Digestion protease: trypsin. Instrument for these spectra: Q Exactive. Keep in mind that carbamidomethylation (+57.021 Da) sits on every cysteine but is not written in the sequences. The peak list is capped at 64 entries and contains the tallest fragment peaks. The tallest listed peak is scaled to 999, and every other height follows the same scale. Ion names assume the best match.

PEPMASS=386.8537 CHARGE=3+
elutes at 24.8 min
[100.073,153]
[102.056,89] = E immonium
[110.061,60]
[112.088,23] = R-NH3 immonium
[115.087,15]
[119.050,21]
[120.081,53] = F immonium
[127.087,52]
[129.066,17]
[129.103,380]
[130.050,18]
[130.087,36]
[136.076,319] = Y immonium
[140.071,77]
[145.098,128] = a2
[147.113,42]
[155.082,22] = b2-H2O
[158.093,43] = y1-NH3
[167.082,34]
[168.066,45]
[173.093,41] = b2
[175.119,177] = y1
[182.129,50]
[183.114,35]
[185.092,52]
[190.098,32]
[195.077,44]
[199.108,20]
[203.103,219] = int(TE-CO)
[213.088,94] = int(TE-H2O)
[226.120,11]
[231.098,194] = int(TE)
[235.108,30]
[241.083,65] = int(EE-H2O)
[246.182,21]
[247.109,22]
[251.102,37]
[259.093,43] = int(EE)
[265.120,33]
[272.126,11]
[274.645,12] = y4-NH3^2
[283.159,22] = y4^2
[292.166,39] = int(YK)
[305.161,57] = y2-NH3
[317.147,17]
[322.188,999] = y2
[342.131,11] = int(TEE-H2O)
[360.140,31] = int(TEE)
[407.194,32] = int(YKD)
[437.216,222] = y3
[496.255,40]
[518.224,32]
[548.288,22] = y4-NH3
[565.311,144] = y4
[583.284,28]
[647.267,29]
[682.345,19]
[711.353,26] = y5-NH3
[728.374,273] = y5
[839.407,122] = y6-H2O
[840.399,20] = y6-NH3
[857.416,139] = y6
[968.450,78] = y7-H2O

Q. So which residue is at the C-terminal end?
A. It is arginine (R).

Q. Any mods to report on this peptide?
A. No.

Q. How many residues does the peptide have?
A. Residue count: 9.

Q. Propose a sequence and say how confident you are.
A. ATEEYKDFR
Conf.: high
Runners-up: -

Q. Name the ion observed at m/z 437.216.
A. mz=437.216; ion=y3; description=the last 3 residues (DFR), charge 1+

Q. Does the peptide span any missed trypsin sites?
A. No cut occurred after K6, so the count is 1.